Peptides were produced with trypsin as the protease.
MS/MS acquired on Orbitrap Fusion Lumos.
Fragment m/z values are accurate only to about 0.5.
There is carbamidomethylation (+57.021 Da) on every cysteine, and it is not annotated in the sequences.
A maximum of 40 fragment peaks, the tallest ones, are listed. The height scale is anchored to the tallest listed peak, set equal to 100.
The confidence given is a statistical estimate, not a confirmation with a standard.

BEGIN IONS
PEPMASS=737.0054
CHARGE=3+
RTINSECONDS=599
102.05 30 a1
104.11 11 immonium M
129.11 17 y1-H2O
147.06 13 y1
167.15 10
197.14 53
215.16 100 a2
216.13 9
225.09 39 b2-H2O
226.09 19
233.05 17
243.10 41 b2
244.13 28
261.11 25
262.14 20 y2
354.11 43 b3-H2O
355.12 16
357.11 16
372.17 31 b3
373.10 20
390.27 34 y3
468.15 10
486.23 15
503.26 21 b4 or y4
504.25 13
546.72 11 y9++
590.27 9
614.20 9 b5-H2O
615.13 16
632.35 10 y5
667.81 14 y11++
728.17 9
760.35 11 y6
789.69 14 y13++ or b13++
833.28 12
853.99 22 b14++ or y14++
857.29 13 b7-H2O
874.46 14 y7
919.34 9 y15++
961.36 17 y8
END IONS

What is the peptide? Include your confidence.
ELEMENELEMSNQEIKDK (high, 99%)

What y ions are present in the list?
y1, y2, y3, y5, y6, y7, y8, y9, y11 and y15.

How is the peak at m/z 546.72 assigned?
The signal at m/z 546.72 corresponds to y9++, namely the last 9 residues (MSNQEIKDK), charge 2+.

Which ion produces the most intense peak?
m/z 215.16: a2, the first 2 residues (EL), charge 1+, minus CO.